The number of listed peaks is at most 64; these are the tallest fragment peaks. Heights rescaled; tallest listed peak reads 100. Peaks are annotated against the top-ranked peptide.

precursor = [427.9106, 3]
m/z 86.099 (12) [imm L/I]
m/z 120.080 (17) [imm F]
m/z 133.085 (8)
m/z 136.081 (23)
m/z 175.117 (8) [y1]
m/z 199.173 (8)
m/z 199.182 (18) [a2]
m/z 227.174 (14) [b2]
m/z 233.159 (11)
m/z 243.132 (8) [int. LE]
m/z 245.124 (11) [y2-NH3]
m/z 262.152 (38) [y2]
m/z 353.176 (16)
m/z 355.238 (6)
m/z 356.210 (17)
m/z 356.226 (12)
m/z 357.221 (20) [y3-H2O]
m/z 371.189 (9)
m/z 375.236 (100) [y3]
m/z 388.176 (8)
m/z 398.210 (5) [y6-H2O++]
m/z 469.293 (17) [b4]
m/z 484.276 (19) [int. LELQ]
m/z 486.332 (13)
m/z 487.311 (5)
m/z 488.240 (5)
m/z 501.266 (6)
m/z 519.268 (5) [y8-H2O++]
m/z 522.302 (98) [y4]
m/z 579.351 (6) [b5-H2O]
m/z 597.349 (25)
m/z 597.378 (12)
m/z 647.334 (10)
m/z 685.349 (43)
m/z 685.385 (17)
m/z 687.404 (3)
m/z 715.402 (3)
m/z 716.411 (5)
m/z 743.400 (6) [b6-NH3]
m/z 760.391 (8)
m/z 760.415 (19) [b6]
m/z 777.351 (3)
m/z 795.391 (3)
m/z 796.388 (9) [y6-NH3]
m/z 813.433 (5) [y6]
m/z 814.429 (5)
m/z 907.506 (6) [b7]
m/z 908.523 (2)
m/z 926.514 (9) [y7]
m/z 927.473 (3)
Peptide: LLELQYFISR (high, 90%)
Mods: none | Calculated monoisotopic mass: 1280.7129 Da | Error: -2.3 ppm | Share of listed intensity explained: 61% | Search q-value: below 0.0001 | From protein: Golgi apparatus protein 1 (GLG1, Q92896)

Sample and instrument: Source species: Homo sapiens. The protease here was trypsin. The measurements were made on TripleTOF 5600.